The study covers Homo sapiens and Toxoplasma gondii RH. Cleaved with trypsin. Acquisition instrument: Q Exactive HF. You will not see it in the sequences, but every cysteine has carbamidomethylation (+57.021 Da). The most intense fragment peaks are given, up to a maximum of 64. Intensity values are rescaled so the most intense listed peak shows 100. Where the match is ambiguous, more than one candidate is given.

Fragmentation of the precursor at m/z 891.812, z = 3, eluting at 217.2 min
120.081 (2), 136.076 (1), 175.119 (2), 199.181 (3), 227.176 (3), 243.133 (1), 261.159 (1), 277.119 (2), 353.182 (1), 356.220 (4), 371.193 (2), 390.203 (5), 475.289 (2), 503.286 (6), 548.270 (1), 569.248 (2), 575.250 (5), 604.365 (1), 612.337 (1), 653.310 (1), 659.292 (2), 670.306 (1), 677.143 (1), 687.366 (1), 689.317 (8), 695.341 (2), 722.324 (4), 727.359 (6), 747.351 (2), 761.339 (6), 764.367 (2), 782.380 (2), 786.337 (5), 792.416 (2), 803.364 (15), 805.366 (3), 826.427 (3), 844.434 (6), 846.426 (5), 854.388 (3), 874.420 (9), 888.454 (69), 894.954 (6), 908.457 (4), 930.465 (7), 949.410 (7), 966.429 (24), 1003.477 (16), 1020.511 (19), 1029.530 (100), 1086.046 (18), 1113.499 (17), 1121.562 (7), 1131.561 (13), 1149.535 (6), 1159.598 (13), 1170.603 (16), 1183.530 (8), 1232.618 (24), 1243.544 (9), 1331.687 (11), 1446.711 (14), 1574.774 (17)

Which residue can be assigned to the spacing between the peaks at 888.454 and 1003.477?
Taking the difference yields 115.023, in agreement with aspartate (D), residue mass 115.027.

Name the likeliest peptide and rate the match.
ILEFLPTATLQDVTKDPSTQNSVR
Confidence: 99%
Other contenders: none

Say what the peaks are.
120.08 immonium F; 175.12 y1; 199.18 a2; 227.18 b2; 243.13 int(LE); 261.16 int(FL); 277.12 int(EF); 356.22 b3; 371.19 int(PTAT); 390.20 int(LEF); 475.29 a4; 503.29 b4; 612.34 int(PTATLQ); 844.43 y15^2; 888.45 y8; 894.95 y16^2; 930.47 y17^2; 1003.48 y9; 1020.51 y19-H2O^2; 1029.53 y19^2; 1131.56 y10; 1159.60 y21^2; 1232.62 y11; 1331.69 y12; 1446.71 y13; 1574.77 y14

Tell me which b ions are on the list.
b2, b3 and b4.

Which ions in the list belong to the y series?
y1, y8, y9, y10, y11, y12, y13, y14, y15, y16, y17, y19 and y21.